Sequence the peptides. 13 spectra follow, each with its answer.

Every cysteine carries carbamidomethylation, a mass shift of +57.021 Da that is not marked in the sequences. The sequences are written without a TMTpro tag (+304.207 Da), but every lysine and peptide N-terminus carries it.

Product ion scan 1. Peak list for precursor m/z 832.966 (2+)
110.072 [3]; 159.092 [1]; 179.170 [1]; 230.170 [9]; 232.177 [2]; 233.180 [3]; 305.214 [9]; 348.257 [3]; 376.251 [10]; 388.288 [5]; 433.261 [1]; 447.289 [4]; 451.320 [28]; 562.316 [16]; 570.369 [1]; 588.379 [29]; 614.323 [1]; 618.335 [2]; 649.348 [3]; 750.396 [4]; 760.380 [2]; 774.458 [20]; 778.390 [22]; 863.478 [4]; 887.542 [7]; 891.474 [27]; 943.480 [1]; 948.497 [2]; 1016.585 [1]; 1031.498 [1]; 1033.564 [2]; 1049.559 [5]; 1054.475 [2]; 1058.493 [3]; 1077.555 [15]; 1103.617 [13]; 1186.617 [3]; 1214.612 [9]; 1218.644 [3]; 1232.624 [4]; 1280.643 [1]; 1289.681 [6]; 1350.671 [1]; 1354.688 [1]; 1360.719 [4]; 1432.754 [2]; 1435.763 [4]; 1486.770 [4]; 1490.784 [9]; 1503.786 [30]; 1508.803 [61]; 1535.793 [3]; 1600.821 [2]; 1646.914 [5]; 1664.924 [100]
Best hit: AADSEIWHK
Certainty: firm
Chemical formula: C63[13C]14H119N15[15N]4O21 | Theoretical neutral mass: 1663.9179 Da | Residues the ladder does not order: none
Assigned peaks:
1664.924 → p
588.379 → y2
451.320 → y1
891.474 → b6
778.390 → b5
774.458 → y3
562.316 → b3
1077.555 → b7
1103.617 → y6
376.251 → b1
305.214 → whole tag
1214.612 → b8
887.542 → y4
1289.681 → y8
1049.559 → a7
863.478 → a6
447.289 → b2
750.396 → a5
1218.644 → y7
110.072 → H immonium
649.348 → b4
348.257 → a1
1186.617 → a8
760.380 → b5-H2O
159.092 → W immonium
1016.585 → y5
570.369 → y2-H2O

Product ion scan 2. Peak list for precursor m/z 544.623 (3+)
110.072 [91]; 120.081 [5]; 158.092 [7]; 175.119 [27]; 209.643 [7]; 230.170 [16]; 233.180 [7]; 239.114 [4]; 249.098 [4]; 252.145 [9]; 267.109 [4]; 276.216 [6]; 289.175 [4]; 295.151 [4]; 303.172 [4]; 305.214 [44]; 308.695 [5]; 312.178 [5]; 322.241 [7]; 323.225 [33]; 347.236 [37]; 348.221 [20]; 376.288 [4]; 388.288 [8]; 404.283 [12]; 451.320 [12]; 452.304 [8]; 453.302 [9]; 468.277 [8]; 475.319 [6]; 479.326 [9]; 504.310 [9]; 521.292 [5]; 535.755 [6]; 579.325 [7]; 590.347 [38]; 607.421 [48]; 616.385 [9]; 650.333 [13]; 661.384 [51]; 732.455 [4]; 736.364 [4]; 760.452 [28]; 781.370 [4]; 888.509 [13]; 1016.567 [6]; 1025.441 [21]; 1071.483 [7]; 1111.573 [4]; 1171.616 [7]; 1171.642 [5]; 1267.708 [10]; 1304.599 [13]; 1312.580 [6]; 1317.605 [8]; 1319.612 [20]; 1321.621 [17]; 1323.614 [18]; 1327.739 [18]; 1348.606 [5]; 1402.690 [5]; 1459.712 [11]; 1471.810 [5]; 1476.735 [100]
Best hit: SEEMEDKR
Certainty: good
Chemical formula: C55[13C]14H116N14[15N]4O24S | Theoretical neutral mass: 1630.8482 Da | Residues the ladder does not order: S1-E2, E5-D6
Assigned peaks:
607.421 → y2
305.214 → whole tag
175.119 → y1
1025.441 → b6
650.333 → b3
158.092 → y1-NH3
521.292 → b2
781.370 → b4
1111.573 → y6

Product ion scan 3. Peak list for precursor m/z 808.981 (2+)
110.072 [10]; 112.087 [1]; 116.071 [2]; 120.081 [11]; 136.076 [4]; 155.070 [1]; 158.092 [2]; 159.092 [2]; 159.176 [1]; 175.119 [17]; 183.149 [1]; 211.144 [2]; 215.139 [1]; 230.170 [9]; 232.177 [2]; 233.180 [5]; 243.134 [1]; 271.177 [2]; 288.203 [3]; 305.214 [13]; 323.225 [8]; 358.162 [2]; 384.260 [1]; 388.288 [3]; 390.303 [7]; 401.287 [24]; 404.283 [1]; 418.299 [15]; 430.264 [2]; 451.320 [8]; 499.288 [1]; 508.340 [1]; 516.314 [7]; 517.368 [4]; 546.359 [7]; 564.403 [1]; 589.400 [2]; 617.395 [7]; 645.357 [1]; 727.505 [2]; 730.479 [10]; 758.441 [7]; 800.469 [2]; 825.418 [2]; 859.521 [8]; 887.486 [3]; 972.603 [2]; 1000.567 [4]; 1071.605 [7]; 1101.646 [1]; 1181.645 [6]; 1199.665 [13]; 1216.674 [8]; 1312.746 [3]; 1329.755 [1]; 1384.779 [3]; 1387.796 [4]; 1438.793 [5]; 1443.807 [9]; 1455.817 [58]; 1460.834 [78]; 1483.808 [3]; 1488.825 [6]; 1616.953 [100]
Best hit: IQAIELEDLIR
Certainty: firm
Chemical formula: C66[13C]7H126N16[15N]2O22 | Theoretical neutral mass: 1615.9470 Da | Residues the ladder does not order: none
Assigned peaks:
1616.953 → p
401.287 → y3
175.119 → y1
418.299 → b1
305.214 → whole tag
1199.665 → y10
730.479 → b4
1216.674 → b8
859.521 → b5
546.359 → b2
617.395 → b3
516.314 → y4
1071.605 → y9
390.303 → a1
758.441 → y6
1181.645 → y10-H2O
1000.567 → y8
288.203 → y2
887.486 → y7
271.177 → y2-NH3
972.603 → b6
800.469 → p-NH3(2+)
158.092 → y1-NH3
358.162 → int LED
589.400 → a3
645.357 → y5
1329.755 → b9
1101.646 → b7
499.288 → y4-NH3
384.260 → y3-NH3
112.087 → R-NH3 immonium

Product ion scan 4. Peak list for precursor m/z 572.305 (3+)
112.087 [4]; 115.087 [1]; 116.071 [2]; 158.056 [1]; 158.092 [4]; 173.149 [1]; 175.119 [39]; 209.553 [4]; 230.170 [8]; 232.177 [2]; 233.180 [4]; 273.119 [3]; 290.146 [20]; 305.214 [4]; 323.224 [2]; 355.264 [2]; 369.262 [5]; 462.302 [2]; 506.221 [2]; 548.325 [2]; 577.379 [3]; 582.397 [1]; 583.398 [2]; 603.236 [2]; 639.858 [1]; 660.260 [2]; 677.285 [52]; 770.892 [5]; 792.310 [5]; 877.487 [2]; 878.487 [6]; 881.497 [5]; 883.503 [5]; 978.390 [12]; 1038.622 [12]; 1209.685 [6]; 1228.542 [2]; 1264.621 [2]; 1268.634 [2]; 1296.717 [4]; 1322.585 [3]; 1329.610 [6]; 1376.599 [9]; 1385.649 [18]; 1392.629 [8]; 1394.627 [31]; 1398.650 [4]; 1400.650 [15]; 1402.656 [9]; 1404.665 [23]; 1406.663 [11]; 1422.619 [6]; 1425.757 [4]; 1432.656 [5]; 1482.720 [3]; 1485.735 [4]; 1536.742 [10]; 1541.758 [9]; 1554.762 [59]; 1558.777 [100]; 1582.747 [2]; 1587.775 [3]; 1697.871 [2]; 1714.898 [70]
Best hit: KWDGNSEDR
Certainty: firm
Chemical formula: C61[13C]14H117N17[15N]4O24 | Theoretical neutral mass: 1713.8931 Da | Residues the ladder does not order: none
Assigned peaks:
1714.898 → p
677.285 → y6
175.119 → y1
290.146 → y2
1038.622 → b3
978.390 → y8
1209.685 → b5
770.892 → b8(2+)
792.310 → y7
369.262 → b1(2+)
158.092 → y1-NH3
112.087 → R-NH3 immonium
1425.757 → b7
1296.717 → b6
305.214 → whole tag
273.119 → y2-NH3
603.236 → y5-NH3
660.260 → y6-NH3
506.221 → y4
462.302 → b2(2+)
548.325 → b4(2+)
639.858 → b6-H2O(2+)

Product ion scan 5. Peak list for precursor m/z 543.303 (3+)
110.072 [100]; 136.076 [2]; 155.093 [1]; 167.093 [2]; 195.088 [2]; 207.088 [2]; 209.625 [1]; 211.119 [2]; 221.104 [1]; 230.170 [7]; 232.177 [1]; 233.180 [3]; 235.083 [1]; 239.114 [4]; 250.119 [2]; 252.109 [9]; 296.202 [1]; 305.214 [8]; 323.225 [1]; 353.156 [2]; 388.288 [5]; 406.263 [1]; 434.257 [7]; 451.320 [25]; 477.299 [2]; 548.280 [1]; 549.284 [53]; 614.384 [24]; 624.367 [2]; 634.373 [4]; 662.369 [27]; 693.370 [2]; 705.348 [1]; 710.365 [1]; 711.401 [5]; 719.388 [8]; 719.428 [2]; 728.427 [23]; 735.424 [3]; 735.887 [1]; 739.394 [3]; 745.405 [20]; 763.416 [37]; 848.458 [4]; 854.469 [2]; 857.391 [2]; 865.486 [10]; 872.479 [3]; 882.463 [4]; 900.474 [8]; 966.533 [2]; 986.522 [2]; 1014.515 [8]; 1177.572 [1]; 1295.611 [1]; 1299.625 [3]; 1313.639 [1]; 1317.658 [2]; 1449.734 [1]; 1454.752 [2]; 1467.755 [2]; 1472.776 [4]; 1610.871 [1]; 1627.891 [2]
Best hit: EDITHNYK
Certainty: firm
Chemical formula: C60[13C]14H116N14[15N]4O22 | Theoretical neutral mass: 1626.8863 Da | Residues the ladder does not order: none
Assigned peaks:
110.072 → H immonium
549.284 → b2
763.416 → b4
662.369 → b3
451.320 → y1
614.384 → y2
728.427 → y3
745.405 → b4-H2O
865.486 → y4
252.109 → int HN
1014.515 → b6
305.214 → whole tag
900.474 → b5
434.257 → b1
711.401 → y3-NH3
239.114 → int TH
634.373 → a3
882.463 → b5-H2O
848.458 → y4-NH3
735.424 → a4
872.479 → a5
1627.891 → p
211.119 → int TH-CO
136.076 → Y immonium
353.156 → int THN
966.533 → y5
986.522 → a6
1177.572 → b7
221.104 → int TH-H2O
406.263 → a1

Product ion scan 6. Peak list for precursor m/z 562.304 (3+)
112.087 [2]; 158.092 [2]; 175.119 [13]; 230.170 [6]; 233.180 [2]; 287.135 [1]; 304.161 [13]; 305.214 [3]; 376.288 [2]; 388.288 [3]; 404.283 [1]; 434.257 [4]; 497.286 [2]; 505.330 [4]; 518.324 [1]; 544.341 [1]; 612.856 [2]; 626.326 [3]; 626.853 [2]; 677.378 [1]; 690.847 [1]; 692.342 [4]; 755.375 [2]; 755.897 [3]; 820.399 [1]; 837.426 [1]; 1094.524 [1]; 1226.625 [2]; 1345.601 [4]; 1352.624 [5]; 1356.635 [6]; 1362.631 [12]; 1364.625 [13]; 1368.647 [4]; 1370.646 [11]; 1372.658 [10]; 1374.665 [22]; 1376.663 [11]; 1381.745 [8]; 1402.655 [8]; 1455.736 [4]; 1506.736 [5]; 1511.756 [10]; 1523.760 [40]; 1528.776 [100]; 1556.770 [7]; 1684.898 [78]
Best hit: EEEQKEER
Certainty: good
Chemical formula: C58[13C]14H119N15[15N]4O26 | Theoretical neutral mass: 1683.8925 Da | Residues the ladder does not order: none
Assigned peaks:
1684.898 → p
175.119 → y1
304.161 → y2
1381.745 → b6
692.342 → b3
434.257 → b1
305.214 → whole tag
755.897 → b7(2+)
626.326 → y7(2+)
158.092 → y1-NH3
626.853 → b5(2+)
497.286 → y5(2+)
112.087 → R-NH3 immonium
287.135 → y2-NH3
820.399 → b4

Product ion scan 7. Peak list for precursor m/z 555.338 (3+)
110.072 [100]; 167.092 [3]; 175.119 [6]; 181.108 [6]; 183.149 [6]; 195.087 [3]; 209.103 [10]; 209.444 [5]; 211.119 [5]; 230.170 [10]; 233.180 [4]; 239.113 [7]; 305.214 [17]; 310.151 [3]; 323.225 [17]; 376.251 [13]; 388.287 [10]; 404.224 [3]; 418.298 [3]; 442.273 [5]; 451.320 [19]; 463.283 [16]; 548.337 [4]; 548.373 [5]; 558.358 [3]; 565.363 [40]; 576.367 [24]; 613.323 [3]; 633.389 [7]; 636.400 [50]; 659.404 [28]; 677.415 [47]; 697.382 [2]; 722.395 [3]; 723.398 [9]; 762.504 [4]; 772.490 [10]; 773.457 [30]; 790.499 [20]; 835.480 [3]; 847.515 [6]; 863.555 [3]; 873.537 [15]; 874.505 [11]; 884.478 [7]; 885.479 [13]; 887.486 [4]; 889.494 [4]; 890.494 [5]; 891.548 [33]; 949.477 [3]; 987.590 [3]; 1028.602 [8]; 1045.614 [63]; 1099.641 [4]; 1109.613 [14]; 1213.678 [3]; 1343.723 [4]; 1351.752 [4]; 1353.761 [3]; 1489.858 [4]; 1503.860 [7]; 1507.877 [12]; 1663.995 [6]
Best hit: ASLTLTHANK
Certainty: firm
Chemical formula: C61[13C]14H128N16[15N]4O21 | Theoretical neutral mass: 1662.9914 Da | Residues the ladder does not order: none
Assigned peaks:
110.072 → H immonium
636.400 → y3
677.415 → b4
565.363 → y2
891.548 → b6
773.457 → y4
659.404 → b4-H2O
576.367 → b3
790.499 → b5
451.320 → y1
305.214 → whole tag
463.283 → b2
873.537 → b6-H2O
376.251 → b1
874.505 → y5
772.490 → b5-H2O
209.103 → int HA
1028.602 → b7
239.113 → int TH
181.108 → int HA-CO
1663.995 → p
548.373 → a3
211.119 → int TH-CO
1099.641 → b8
762.504 → a5
548.337 → y2-NH3
558.358 → b3-H2O
310.151 → int THA
1213.678 → b9
987.590 → y6
863.555 → a6

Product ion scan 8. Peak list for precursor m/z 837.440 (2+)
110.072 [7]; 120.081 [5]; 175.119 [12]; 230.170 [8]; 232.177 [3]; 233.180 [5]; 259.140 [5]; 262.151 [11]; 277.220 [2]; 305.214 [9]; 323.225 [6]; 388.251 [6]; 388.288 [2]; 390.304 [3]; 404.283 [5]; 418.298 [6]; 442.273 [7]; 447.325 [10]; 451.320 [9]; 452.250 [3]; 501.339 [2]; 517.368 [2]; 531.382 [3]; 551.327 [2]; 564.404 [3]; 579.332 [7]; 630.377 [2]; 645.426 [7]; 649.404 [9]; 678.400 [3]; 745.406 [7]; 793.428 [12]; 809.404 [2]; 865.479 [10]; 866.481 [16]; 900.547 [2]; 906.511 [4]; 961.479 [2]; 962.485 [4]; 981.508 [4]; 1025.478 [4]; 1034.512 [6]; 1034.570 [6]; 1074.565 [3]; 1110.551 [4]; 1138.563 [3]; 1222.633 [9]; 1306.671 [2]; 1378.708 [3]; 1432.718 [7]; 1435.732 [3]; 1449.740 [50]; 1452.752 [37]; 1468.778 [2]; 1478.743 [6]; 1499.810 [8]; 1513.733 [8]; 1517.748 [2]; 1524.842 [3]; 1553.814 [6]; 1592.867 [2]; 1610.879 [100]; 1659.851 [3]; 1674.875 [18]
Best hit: M[+15.9949]IEDSELFITR
Certainty: good
Chemical formula: C67[13C]7H121N15[15N]2O24S | Theoretical neutral mass: 1672.8667 Da | Residues the ladder does not order: I2-D4, S5-E6, F8-T10
Assigned peaks:
175.119 → y1
865.479 → y7
1222.633 → y10
305.214 → whole tag
649.404 → y5
745.406 → b4-CH4SO
120.081 → F immonium
259.140 → y2-NH3
1025.478 → b6
1074.565 → b7-CH4SO
452.250 → b1
1138.563 → b7
961.479 → b6-CH4SO
809.404 → b4
501.339 → b2-CH4SO
630.377 → b3-CH4SO

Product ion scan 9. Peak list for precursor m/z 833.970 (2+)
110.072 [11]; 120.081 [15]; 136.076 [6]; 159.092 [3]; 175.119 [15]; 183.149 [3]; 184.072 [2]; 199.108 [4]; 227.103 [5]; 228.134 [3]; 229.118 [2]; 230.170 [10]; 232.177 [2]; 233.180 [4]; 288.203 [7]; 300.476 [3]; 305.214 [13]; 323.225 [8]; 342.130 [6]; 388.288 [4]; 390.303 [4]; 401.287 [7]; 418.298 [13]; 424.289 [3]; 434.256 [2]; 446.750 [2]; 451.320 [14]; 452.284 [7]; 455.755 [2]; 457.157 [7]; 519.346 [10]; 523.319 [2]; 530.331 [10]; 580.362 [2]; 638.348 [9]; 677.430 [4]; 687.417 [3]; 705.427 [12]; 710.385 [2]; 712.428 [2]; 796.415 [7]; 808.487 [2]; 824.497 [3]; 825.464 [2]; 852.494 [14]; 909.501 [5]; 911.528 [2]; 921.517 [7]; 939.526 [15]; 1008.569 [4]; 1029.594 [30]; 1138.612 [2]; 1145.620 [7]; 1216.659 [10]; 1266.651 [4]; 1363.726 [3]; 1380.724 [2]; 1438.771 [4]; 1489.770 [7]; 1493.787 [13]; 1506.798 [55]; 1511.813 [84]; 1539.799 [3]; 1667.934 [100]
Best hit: FADASIVEELLR
Certainty: firm
Chemical formula: C69[13C]7H124N16[15N]2O23 | Theoretical neutral mass: 1665.9262 Da | Residues the ladder does not order: A4-S5
Assigned peaks:
1029.594 → y9
120.081 → F immonium
175.119 → y1
305.214 → whole tag
530.331 → y4
638.348 → b3
796.415 → b5
401.287 → y3
452.284 → b1
288.203 → y2
909.501 → b6
1266.651 → b9
1008.569 → b7
424.289 → a1
825.464 → p-NH3(2+)
523.319 → b2

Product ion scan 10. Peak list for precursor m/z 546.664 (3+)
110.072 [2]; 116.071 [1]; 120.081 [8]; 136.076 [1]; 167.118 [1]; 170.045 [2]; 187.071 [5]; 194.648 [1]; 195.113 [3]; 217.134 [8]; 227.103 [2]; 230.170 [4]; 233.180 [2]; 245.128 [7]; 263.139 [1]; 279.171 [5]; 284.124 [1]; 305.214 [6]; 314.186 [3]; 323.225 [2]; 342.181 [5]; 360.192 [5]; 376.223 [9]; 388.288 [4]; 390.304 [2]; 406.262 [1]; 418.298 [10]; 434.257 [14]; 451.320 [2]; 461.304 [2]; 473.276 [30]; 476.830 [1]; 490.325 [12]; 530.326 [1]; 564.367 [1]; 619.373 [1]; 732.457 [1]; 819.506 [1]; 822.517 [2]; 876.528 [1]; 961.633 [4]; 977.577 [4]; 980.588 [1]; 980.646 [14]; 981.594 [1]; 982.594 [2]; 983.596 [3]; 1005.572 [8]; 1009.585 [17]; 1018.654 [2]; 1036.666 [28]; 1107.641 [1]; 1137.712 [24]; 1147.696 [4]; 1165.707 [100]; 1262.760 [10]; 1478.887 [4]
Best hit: ELKGEPPFI
Certainty: firm
Chemical formula: C65[13C]14H126N12[15N]4O20 | Theoretical neutral mass: 1636.9685 Da | Residues the ladder does not order: L2-K3, F8-I9
Assigned peaks:
1165.707 → b5
473.276 → y4
1036.666 → b4
1137.712 → a5
434.257 → b1
490.325 → b3(2+)
1262.760 → b6
376.223 → y3
217.134 → int PF-CO
120.081 → F immonium
245.128 → int PF
305.214 → whole tag
279.171 → y2
342.181 → int PPF
187.071 → int GE
961.633 → b3-H2O
1147.696 → b5-H2O
195.113 → int PP
1018.654 → b4-H2O
227.103 → int EP
406.262 → a1
167.118 → int PP-CO
619.373 → int KGE
732.457 → int LKGE
284.124 → int GEP

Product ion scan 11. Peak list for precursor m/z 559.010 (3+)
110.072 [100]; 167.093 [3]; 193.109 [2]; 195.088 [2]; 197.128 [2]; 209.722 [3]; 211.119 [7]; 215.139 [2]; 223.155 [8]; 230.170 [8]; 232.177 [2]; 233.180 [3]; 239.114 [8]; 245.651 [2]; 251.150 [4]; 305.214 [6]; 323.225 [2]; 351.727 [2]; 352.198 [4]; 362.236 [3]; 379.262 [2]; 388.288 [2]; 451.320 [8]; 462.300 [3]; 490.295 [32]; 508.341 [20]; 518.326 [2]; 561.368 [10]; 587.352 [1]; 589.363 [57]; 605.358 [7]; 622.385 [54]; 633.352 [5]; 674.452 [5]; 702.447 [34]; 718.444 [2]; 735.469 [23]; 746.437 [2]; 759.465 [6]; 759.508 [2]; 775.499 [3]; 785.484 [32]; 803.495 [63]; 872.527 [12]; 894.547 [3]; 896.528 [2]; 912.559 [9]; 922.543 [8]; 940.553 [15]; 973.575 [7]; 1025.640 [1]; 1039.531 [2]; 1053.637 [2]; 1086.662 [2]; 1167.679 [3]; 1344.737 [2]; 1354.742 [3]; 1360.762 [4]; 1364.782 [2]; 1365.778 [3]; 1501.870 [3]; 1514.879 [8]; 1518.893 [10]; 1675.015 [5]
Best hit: GQVITHINGK
Certainty: firm
Chemical formula: C62[13C]14H129N17[15N]4O20 | Theoretical neutral mass: 1674.0074 Da | Residues the ladder does not order: none
Assigned peaks:
110.072 → H immonium
803.495 → b5
589.363 → b3
622.385 → y3
702.447 → b4
785.484 → b5-H2O
490.295 → b2
735.469 → y4
508.341 → y2
940.553 → b6
872.527 → y5
561.368 → a3
912.559 → a6
922.543 → b6-H2O
223.155 → int HI-CO
451.320 → y1
239.114 → int TH
973.575 → y6
211.119 → int TH-CO
605.358 → y3-NH3
305.214 → whole tag
674.452 → a4
1675.015 → p
251.150 → int HI
352.198 → int ITH
362.236 → b1
1167.679 → b8
775.499 → a5
462.300 → a2
215.139 → int IT
718.444 → y4-NH3
1053.637 → b7
1086.662 → y7
197.128 → int IT-H2O
1025.640 → a7

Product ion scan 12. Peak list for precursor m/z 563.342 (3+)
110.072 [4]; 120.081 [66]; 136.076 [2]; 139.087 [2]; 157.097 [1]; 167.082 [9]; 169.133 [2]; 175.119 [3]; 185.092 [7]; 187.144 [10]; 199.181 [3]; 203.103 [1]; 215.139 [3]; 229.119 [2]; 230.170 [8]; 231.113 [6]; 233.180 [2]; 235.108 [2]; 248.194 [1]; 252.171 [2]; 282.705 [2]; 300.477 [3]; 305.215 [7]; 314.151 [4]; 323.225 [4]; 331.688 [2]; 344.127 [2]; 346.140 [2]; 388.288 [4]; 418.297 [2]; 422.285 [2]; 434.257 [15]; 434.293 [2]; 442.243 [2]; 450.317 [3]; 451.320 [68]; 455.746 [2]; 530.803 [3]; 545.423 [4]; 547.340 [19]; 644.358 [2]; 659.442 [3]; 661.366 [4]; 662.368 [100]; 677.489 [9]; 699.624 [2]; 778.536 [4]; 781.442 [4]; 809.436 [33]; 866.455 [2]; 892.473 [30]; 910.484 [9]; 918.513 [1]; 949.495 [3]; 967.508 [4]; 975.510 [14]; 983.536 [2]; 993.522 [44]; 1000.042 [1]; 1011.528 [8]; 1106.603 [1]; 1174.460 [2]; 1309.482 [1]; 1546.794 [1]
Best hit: ELDFTTLLK
Certainty: firm
Chemical formula: C66[13C]14H132N12[15N]4O22 | Theoretical neutral mass: 1687.0053 Da | Residues the ladder does not order: none
Assigned peaks:
662.368 → b3
451.320 → y1
120.081 → F immonium
993.522 → b6-H2O
809.436 → b4
892.473 → b5-H2O
547.340 → b2
434.257 → b1
187.144 → int TL-CO
910.484 → b5
677.489 → y3
1011.528 → b6
185.092 → int TT-H2O
305.215 → whole tag
778.536 → y4
781.442 → a4
215.139 → int TL
644.358 → b3-H2O
229.119 → int LD
282.705 → y2(2+)
983.536 → a6
434.293 → y1-NH3
203.103 → int TT
1106.603 → b7-H2O

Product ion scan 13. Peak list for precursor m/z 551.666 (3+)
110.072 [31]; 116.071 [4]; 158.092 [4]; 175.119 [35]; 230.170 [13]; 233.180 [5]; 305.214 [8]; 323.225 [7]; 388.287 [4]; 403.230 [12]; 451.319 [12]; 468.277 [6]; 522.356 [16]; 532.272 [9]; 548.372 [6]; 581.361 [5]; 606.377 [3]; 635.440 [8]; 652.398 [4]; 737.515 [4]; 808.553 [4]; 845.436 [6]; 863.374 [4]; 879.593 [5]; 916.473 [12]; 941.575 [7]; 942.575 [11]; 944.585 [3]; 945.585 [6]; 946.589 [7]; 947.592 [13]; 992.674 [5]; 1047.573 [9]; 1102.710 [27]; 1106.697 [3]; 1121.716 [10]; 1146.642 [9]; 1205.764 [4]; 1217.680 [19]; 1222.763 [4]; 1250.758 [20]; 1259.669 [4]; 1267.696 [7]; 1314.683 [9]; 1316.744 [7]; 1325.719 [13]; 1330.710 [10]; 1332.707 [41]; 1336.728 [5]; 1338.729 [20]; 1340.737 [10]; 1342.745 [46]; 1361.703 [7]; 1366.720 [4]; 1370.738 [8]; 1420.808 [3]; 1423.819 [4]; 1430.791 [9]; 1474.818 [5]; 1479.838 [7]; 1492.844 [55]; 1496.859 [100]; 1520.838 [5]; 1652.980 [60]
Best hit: KAALEEVER
Certainty: firm
Chemical formula: C60[13C]14H127N15[15N]4O22 | Theoretical neutral mass: 1651.9754 Da | Residues the ladder does not order: V7-E8
Assigned peaks:
1652.980 → p
175.119 → y1
1250.758 → b6
403.230 → y3
916.473 → y8
1121.716 → b5
532.272 → y4
305.214 → whole tag
845.436 → y7
879.593 → b3
992.674 → b4
158.092 → y1-NH3
1222.763 → a6
737.515 → b1
808.553 → b2

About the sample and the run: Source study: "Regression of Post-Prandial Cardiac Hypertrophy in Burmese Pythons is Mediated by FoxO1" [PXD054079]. The sample comes from Python bivittatus. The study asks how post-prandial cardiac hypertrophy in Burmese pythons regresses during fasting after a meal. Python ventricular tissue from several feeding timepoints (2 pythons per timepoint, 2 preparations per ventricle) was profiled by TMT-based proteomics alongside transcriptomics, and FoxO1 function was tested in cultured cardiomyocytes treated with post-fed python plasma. Digestion was done with trypsin. Instrument = Q Exactive HF-X. Fragments with a clear isotope pattern were recalculated as singly charged ions.